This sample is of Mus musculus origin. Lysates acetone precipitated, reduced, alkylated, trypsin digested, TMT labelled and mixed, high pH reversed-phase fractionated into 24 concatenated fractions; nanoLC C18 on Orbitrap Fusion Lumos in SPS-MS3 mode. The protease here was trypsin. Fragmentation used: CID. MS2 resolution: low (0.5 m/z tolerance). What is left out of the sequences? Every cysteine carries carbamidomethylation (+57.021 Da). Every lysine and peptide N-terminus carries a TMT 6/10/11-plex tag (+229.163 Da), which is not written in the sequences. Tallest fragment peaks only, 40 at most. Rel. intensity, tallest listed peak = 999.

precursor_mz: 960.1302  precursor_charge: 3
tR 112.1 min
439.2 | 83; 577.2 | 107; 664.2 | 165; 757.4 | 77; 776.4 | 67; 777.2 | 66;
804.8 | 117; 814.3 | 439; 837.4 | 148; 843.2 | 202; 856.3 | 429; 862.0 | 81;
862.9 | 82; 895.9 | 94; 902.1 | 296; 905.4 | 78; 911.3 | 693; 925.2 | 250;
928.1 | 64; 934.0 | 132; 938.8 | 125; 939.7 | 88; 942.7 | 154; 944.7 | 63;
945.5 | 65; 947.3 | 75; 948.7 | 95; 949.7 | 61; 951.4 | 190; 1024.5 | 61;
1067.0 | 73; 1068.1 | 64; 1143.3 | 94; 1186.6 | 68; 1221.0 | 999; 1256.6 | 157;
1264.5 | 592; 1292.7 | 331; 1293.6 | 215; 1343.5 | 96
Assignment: unknown
Precursor neutral mass: 2877.369 Da